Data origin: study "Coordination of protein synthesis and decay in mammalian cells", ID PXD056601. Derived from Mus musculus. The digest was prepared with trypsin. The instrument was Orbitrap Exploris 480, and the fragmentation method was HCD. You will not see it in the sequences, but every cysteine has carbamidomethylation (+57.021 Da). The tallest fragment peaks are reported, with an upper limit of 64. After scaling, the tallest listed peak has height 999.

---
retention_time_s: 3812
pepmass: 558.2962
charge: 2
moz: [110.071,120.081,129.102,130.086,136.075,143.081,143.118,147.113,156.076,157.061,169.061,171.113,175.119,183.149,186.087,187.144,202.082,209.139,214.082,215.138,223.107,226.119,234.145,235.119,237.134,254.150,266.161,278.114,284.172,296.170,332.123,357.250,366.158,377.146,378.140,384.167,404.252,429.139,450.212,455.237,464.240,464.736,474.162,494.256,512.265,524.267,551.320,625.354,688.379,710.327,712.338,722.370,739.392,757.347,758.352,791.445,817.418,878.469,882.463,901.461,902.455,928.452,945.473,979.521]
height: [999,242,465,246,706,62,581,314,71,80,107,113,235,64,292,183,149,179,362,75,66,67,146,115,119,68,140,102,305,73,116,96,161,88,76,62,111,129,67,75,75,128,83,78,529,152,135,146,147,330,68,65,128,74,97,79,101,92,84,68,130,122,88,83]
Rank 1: GIQEHFGLSK - 0.99
Modified residues: none | Monoisotopic mass: 1114.5771 Da | Precursor error: +0.7 ppm | Bonds covered: 7 of 9 | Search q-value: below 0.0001 | Source protein: N-acetylgalactosamine kinase (Galk2, Q68FH4) | Taxon: Mus musculus
Matched peaks: {"110.07": "Imm-H", "120.08": "Imm-F", "129.10": "y1-H2O+", "130.09": "y1-NH3+", "143.12": "a2+", "147.11": "y1+", "171.11": "b2+", "234.15": "y2+", "404.25": "y4+", "455.24": "internal HFGL", "464.24": "y8-H2O++", "464.74": "y8-NH3++", "551.32": "y5+", "688.38": "y6+", "712.34": "b6+", "817.42": "y7+", "928.45": "y8-NH3+", "945.47": "y8+"}